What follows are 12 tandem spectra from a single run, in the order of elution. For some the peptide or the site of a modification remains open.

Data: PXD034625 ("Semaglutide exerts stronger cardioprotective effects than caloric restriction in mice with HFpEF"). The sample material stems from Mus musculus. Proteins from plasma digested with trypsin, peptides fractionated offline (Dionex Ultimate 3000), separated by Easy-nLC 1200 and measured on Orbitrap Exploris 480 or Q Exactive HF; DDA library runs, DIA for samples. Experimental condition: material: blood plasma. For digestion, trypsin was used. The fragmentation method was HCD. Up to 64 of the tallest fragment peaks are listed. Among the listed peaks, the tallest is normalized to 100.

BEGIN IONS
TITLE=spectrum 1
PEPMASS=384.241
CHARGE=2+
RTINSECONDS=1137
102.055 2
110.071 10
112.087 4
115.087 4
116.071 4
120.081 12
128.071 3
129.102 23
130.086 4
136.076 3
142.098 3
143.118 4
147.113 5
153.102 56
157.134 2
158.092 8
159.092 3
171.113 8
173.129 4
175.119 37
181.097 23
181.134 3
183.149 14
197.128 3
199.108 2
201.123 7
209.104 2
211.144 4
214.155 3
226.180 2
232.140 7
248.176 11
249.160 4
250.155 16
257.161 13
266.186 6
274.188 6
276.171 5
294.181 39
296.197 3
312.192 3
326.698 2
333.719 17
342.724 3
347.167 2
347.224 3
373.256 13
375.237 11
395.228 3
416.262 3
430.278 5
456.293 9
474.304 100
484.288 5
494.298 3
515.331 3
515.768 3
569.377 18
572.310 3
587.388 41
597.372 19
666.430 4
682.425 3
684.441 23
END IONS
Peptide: T(-18.01)PITVVR, 90%
Assignments: {"112.087": "immonium R-NH3", "153.102": "a2", "158.092": "y1-NH3", "173.129": "internal TV-CO", "175.119": "y1", "181.097": "b2", "183.149": "internal PI-CO", "201.123": "internal TV", "211.144": "internal PI", "257.161": "y2-NH3", "266.186": "a3", "274.188": "y2", "276.171": "b3-H2O", "294.181": "b3", "312.192": "internal PIT", "333.719": "y6-H2O^2+", "342.724": "y6^2+", "373.256": "y3", "375.237": "precursor-H2O^2+", "395.228": "b4", "456.293": "y4-H2O", "474.304": "y4", "494.298": "b5", "569.377": "y5-H2O", "587.388": "y5", "666.430": "y6-H2O", "684.441": "y6"}

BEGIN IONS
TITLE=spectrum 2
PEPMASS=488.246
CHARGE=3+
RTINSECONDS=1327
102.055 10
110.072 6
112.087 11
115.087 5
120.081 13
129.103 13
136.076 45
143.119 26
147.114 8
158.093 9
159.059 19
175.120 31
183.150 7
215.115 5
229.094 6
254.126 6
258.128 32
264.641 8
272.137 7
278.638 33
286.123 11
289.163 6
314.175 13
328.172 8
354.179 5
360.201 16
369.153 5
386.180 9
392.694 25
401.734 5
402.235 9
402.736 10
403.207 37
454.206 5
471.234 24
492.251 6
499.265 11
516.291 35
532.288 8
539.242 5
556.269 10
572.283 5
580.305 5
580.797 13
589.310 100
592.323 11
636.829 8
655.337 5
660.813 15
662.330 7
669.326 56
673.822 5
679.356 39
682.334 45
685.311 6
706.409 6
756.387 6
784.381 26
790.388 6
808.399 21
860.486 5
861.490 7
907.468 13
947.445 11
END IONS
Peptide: (+26.02)-VC(+57.02)NRVEYLNNR, 90%
Assignments: {"102.055": "immonium E", "112.087": "immonium R-NH3", "136.076": "immonium Y", "158.093": "y1-NH3", "175.120": "y1", "229.094": "internal NN", "258.128": "a2", "272.137": "y2-NH3", "278.638": "b4^2+", "286.123": "b2", "289.163": "y2", "328.172": "b5^2+", "386.180": "y3-NH3", "392.694": "b6^2+", "403.207": "y3", "499.265": "y4-NH3", "516.291": "y4", "532.288": "y8^2+", "539.242": "b4-NH3", "556.269": "b4", "580.305": "y9-H2O^2+", "580.797": "y9-NH3^2+", "589.310": "y9^2+", "655.337": "b5", "660.813": "y10-NH3^2+", "662.330": "y5-NH3", "669.326": "y10^2+", "679.356": "y5", "756.387": "a6", "784.381": "b6", "790.388": "y6-H2O", "808.399": "y6", "907.468": "y7", "947.445": "b7"}

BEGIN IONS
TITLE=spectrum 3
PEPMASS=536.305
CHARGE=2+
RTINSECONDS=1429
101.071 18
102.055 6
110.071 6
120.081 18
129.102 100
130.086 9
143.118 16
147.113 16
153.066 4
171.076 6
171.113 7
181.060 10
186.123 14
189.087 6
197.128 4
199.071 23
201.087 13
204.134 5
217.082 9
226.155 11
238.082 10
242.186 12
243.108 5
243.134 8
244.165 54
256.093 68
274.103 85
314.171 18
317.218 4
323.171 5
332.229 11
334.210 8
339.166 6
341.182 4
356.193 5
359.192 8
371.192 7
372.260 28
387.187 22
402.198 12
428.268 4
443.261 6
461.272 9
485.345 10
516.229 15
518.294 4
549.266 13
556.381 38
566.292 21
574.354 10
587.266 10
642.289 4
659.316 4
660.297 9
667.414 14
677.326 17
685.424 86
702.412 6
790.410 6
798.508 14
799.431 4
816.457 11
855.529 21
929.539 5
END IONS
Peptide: (+27.99)-STGIEAIKPK, 90%
Assignments: {"102.055": "immonium E", "129.102": "y1-H2O", "130.086": "y1-NH3", "143.118": "internal GI-CO", "147.113": "y1", "171.113": "internal GI", "189.087": "a2", "199.071": "b2-H2O", "201.087": "internal EA", "217.082": "b2", "226.155": "y2-H2O", "242.186": "internal IK", "243.134": "internal IE", "244.165": "y2", "256.093": "b3-H2O", "274.103": "b3", "314.171": "internal IEA", "334.210": "y6-H2O^2+", "359.192": "a4", "371.192": "internal GIEA", "372.260": "y3", "387.187": "b4", "428.268": "y8^2+", "485.345": "y4", "516.229": "b5", "556.381": "y5", "587.266": "b6", "667.414": "y6-H2O", "685.424": "y6", "798.508": "y7", "855.529": "y8"}

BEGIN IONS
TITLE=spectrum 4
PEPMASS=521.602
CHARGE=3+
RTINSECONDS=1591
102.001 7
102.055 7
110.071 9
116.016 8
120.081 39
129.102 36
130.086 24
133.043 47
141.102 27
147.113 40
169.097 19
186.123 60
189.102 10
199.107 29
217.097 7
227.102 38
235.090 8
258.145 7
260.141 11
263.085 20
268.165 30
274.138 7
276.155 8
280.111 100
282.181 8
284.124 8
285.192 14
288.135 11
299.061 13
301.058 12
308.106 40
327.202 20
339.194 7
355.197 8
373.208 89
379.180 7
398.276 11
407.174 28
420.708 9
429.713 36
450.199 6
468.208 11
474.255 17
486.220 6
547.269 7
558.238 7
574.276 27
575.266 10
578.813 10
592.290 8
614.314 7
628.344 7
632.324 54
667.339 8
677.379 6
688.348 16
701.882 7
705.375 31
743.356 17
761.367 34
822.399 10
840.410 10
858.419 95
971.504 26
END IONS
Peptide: C(+57.02)FVK(+57.02)LPEGTTPEK, 90%
Assignments: {"102.055": "immonium E", "120.081": "immonium F", "129.102": "y1-H2O", "130.086": "y1-NH3", "133.043": "a1", "147.113": "y1", "199.107": "internal TP", "227.102": "internal PE", "258.145": "y2-H2O", "276.155": "y2", "280.111": "a2", "284.124": "internal PEG", "285.192": "internal VK(+57.02)", "288.135": "b4-NH3^2+", "308.106": "b2", "355.197": "y3-H2O", "373.208": "y3", "379.180": "a3", "398.276": "internal VK(+57.02)L", "407.174": "b3", "420.708": "y8-H2O^2+", "429.713": "y8^2+", "474.255": "y4", "486.220": "internal PEGTT", "574.276": "b4-H2O", "575.266": "b4-NH3", "578.813": "y10^2+", "592.290": "b4", "614.314": "y6-H2O", "628.344": "y11^2+", "632.324": "y6", "677.379": "a5", "688.348": "b5-NH3", "701.882": "y12^2+", "705.375": "b5", "743.356": "y7-H2O", "761.367": "y7", "840.410": "y8-H2O", "858.419": "y8", "971.504": "y9"}

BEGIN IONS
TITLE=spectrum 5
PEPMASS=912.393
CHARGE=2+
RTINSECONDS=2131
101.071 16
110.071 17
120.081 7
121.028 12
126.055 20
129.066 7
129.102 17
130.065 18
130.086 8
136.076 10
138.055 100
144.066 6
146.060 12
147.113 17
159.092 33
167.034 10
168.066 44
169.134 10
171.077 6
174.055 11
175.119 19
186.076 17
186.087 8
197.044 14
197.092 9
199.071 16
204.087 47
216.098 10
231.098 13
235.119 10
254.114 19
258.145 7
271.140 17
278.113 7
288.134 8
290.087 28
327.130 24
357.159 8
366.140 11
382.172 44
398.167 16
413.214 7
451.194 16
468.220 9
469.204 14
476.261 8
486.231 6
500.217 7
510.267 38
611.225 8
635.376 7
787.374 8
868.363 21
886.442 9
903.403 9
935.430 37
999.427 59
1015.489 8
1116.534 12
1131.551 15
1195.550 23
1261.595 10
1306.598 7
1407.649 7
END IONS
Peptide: VD(-18.01)GQSC(+57.02)PVPMM(+15.99)YQEGK, 25%; VD(-18.01)GQSC(+57.02)PVPM(+15.99)MYQEGK, 15%
The peaks do not settle the modification site.
Assignments for the leading candidate: {"101.071": "immonium Q", "129.102": "y1-H2O", "130.086": "y1-NH3", "136.076": "immonium Y", "147.113": "y1", "197.092": "b2", "254.114": "b3", "357.159": "internal C(+57.02)PV", "382.172": "b4", "451.194": "b5-H2O", "468.220": "y8-CH4SO^2+", "469.204": "b5", "500.217": "y8^2+", "611.225": "b6-H2O", "935.430": "y8-CH4SO", "999.427": "y8", "1131.551": "y10-CH4SO", "1195.550": "y10"}

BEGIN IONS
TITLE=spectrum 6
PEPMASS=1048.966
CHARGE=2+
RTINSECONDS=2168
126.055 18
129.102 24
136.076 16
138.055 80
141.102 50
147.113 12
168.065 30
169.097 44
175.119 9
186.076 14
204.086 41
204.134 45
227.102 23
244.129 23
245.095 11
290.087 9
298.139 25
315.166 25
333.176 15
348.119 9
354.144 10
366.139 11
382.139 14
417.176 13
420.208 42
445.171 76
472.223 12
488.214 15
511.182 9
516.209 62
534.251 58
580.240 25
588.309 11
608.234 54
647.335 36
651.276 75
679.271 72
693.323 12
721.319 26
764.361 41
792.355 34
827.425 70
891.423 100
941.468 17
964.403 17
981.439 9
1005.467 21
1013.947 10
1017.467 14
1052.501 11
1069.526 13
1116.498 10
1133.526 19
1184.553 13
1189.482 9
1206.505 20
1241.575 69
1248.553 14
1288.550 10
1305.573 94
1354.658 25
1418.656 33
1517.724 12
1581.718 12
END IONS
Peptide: APEW(+31.99)YIGDQNPM(+15.99)LNSEGK, 75%; APEW(+31.99)YIGDQNP(+15.99)MLNSEGK, 15%
The peaks do not settle the modification site.
Assignments for the leading candidate: {"129.102": "y1-H2O", "136.076": "immonium Y", "141.102": "a2", "147.113": "y1", "169.097": "b2", "204.134": "y2", "227.102": "internal PE", "245.095": "internal PM(+15.99)", "298.139": "b3", "315.166": "y3-H2O", "333.176": "y3", "348.119": "internal EW(+31.99)", "354.144": "internal W(+31.99)Y-CO", "382.139": "internal W(+31.99)Y", "420.208": "y4", "445.171": "internal PEW(+31.99)", "472.223": "internal NPM(+15.99)L", "488.214": "a4", "511.182": "internal EW(+31.99)Y", "516.209": "b4", "534.251": "y5", "608.234": "internal PEW(+31.99)Y", "647.335": "y6", "651.276": "a5", "679.271": "b5", "721.319": "internal PEW(+31.99)YI", "764.361": "a6", "792.355": "b6", "827.425": "y8-CH4SO", "891.423": "y8", "941.468": "y9-CH4SO", "964.403": "b8", "1005.467": "y9", "1069.526": "y10-CH4SO", "1116.498": "y10-NH3", "1133.526": "y10", "1184.553": "y11-CH4SO", "1189.482": "b10-NH3", "1206.505": "b10", "1241.575": "y12-CH4SO", "1248.553": "y11", "1288.550": "y12-NH3", "1305.573": "y12", "1354.658": "y13-CH4SO", "1418.656": "y13", "1517.724": "y14-CH4SO", "1581.718": "y14"}

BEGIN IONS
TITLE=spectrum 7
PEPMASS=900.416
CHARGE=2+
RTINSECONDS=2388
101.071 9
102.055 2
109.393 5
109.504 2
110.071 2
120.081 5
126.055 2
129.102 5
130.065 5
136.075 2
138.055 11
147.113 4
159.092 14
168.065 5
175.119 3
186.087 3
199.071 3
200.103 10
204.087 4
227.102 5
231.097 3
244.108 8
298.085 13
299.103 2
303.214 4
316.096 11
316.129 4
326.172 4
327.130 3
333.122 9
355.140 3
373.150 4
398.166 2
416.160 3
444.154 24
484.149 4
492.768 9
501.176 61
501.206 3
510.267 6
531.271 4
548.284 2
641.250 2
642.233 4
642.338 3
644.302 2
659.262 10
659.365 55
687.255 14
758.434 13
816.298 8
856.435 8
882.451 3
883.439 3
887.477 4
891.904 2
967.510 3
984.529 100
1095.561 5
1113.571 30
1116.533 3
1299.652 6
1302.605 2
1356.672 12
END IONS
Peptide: C(+39.99)TAQGWEPEVPC(+57.02)VRK, 70%
Assignments: {"101.071": "immonium Q", "102.055": "immonium E", "129.102": "y1-H2O", "147.113": "y1", "159.092": "immonium W", "186.087": "internal QG", "200.103": "internal AQ", "227.102": "internal EP", "244.108": "internal GW", "298.085": "b3-H2O", "303.214": "y2", "316.096": "b3", "316.129": "internal WE", "326.172": "internal PEV", "355.140": "internal GWE-H2O", "373.150": "internal GWE", "416.160": "a4", "444.154": "b4", "484.149": "b5-NH3", "492.768": "y8^2+", "501.176": "b5", "501.206": "internal QGWE", "548.284": "y9-H2O^2+", "642.338": "y5-NH3", "659.262": "a6", "659.365": "y5", "687.255": "b6", "758.434": "y6", "816.298": "b7", "887.477": "y7", "891.904": "precursor-NH3^2+", "967.510": "y8-NH3", "984.529": "y8", "1095.561": "y9-H2O", "1113.571": "y9", "1299.652": "y10", "1356.672": "y11"}

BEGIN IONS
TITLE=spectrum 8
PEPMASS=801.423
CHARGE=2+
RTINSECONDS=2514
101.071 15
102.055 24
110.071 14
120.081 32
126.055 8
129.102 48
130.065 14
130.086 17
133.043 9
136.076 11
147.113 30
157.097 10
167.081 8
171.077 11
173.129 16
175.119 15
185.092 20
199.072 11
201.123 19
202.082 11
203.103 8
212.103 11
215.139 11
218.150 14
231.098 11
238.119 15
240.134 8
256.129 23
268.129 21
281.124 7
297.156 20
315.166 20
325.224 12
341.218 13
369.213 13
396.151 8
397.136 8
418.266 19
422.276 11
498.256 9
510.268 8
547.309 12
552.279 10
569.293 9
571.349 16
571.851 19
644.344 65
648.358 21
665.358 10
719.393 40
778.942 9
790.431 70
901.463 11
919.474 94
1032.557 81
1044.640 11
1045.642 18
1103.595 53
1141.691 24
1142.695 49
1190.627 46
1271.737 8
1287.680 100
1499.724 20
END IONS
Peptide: LSNPSALEAATESLAK, 99%
Assignments: {"102.055": "immonium E", "129.102": "y1-H2O", "130.086": "y1-NH3", "147.113": "y1", "157.097": "internal PS-CO", "167.081": "internal PS-H2O", "173.129": "a2", "185.092": "internal PS", "201.123": "b2", "202.082": "internal SN", "203.103": "internal TE-CO", "212.103": "internal NP", "218.150": "y2", "231.098": "internal TE", "238.119": "internal PSA-H2O", "256.129": "internal PSA", "297.156": "b3-H2O", "315.166": "b3", "369.213": "internal PSAL", "418.266": "y4", "498.256": "internal PSALE", "547.309": "y5", "552.279": "b6-H2O", "569.293": "internal PSALEA", "644.344": "y13^2+", "648.358": "y6", "665.358": "b7-H2O", "719.393": "y7", "790.431": "y8", "901.463": "y9-H2O", "919.474": "y9", "1032.557": "y10", "1103.595": "y11", "1190.627": "y12", "1287.680": "y13"}

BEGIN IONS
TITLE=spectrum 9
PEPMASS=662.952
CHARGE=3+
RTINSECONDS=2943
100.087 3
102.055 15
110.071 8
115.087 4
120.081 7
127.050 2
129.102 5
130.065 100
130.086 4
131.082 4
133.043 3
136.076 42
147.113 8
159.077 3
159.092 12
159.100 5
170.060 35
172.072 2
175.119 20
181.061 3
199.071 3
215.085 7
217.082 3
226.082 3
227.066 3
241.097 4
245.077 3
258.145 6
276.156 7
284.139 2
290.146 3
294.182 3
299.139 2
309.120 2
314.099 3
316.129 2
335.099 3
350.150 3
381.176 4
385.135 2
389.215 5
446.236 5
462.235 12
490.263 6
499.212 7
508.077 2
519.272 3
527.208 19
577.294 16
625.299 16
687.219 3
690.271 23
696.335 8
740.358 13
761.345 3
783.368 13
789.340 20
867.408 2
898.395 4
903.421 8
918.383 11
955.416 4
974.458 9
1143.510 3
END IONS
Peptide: C(+39.99)VFHYVENGDSAYWEK, 65%
Assignments: {"102.055": "immonium E", "110.071": "immonium H", "120.081": "immonium F", "129.102": "y1-H2O", "130.086": "y1-NH3", "131.082": "internal SA-CO", "136.076": "immonium Y", "147.113": "y1", "159.077": "internal SA", "159.092": "immonium W", "172.072": "internal NG", "215.085": "a2", "258.145": "y2-H2O", "276.156": "y2", "316.129": "internal WE", "350.150": "internal YW", "462.235": "y3", "499.212": "a4", "527.208": "b4", "625.299": "y4", "690.271": "b5", "696.335": "y5", "761.345": "a6", "783.368": "y6", "789.340": "b6", "898.395": "y7", "918.383": "b7", "955.416": "y8"}

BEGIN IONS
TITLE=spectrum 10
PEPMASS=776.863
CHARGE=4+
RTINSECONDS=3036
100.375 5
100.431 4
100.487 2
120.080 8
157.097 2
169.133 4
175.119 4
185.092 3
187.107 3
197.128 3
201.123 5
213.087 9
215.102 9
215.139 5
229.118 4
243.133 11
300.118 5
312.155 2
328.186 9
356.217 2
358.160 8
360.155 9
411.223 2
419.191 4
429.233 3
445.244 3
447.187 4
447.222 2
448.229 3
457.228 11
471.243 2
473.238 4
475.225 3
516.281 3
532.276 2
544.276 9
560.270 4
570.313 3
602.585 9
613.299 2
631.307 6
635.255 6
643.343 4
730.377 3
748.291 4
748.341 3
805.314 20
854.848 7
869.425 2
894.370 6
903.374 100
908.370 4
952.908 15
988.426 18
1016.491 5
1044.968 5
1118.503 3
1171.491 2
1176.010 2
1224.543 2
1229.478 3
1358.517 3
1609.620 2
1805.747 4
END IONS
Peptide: VDLEISPDFLAVPVGGHEN(-17.03)SHC(+57.02)IC(+57.02)GNER, 70%
Assignments: {"120.080": "immonium F", "157.097": "internal VG", "169.133": "internal VP-CO", "175.119": "y1", "185.092": "internal SP", "187.107": "a2", "197.128": "internal VP", "201.123": "internal IS", "213.087": "internal PD", "215.102": "b2", "215.139": "internal LE-CO", "229.118": "internal DL", "243.133": "internal LE", "300.118": "internal SPD", "328.186": "b3", "356.217": "internal LEI", "358.160": "internal DLE", "360.155": "internal PDF", "429.233": "a4", "447.187": "internal SPDF", "447.222": "internal DFLA", "448.229": "internal PVGGH", "457.228": "b4", "471.243": "internal DLEI", "473.238": "internal PDFL", "475.225": "y4", "544.276": "internal PDFLA", "570.313": "b5", "602.585": "y16^3+", "635.255": "y5", "643.343": "internal PDFLAV", "748.291": "y12^2+", "748.341": "y6", "805.314": "y14^2+", "854.848": "y15^2+", "869.425": "b8", "894.370": "y16-H2O^2+", "903.374": "y16^2+", "908.370": "y7", "952.908": "y17^2+", "988.426": "y18^2+", "1016.491": "b9", "1044.968": "y19^2+", "1118.503": "y20^2+", "1176.010": "y21^2+", "1224.543": "y22^2+", "1229.478": "y10", "1358.517": "y11", "1609.620": "y14", "1805.747": "y16"}

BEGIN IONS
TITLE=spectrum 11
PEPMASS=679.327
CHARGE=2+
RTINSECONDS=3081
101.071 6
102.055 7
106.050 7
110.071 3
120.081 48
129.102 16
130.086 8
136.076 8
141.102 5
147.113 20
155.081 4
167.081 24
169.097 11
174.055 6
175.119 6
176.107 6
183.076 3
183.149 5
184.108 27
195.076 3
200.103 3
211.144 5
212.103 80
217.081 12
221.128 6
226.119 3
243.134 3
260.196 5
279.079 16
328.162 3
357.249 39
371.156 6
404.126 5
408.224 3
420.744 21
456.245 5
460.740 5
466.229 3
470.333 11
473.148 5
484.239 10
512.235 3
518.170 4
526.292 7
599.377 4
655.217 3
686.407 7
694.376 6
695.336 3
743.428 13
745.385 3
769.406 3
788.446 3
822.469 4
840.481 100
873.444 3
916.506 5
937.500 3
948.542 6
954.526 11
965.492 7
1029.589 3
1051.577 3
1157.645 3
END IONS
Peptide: C(+39.99)YPNPGSELPLK, 75%
Assignments: {"102.055": "immonium E", "129.102": "y1-H2O", "130.086": "y1-NH3", "136.076": "immonium Y", "147.113": "y1", "155.081": "internal PG", "183.149": "internal LP-CO", "184.108": "internal PN-CO", "211.144": "internal LP", "212.103": "internal PN", "217.081": "internal SE", "243.134": "internal EL", "260.196": "y2", "279.079": "a2", "357.249": "y3", "371.156": "internal PGSE", "404.126": "b3", "420.744": "y8^2+", "470.333": "y4", "484.239": "internal PGSEL", "518.170": "b4", "526.292": "y10^2+", "599.377": "y5", "655.217": "b6-NH3", "686.407": "y6", "743.428": "y7", "822.469": "y8-H2O", "840.481": "y8", "937.500": "y9-NH3", "954.526": "y9", "1051.577": "y10"}

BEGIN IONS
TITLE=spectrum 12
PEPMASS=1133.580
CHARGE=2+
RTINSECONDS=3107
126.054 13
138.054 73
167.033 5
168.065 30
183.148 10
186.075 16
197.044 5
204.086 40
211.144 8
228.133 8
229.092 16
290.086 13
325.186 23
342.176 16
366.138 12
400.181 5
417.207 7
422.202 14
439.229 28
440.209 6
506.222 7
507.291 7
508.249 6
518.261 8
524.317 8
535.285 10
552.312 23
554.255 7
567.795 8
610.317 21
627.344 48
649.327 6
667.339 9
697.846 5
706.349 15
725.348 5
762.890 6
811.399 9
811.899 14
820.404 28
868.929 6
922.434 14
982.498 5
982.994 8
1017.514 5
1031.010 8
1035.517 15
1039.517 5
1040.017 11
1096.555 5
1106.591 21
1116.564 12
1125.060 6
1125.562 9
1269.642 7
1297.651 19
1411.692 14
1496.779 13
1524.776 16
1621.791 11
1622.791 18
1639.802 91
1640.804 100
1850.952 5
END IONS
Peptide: EGAIHREELVYNLDPLNNLG, 50%; EGAIHREEIVYNLDPLNNLG, 50%
These differ only by I and L, which have the same mass.
Assignments for the leading candidate: {"183.148": "internal PL-CO", "211.144": "internal PL", "228.133": "internal NL", "229.092": "internal NN", "325.186": "internal PLN", "342.176": "internal LNN", "400.181": "y4-NH3", "417.207": "y4", "439.229": "internal PLNN", "440.209": "internal NLDP", "506.222": "internal YNLD", "508.249": "b5", "552.312": "internal PLNNL", "567.795": "b10^2+", "610.317": "y6-NH3", "627.344": "y6", "649.327": "b11^2+", "706.349": "b12^2+", "725.348": "y7-NH3", "762.890": "b13^2+", "811.399": "b14-H2O^2+", "811.899": "b14-NH3^2+", "820.404": "b14^2+", "868.929": "b15^2+", "922.434": "b8", "982.498": "b17^2+", "982.994": "b17^2+ iso1", "1017.514": "b9-H2O", "1031.010": "b18-NH3^2+", "1035.517": "b9", "1039.517": "b18^2+", "1040.017": "b18^2+ iso1", "1125.060": "precursor-NH3^2+", "1125.562": "precursor-NH3^2+ iso1", "1297.651": "b11", "1411.692": "b12", "1496.779": "a13", "1524.776": "b13", "1621.791": "b14-H2O", "1622.791": "b14-H2O iso1", "1639.802": "b14", "1640.804": "b14 iso1"}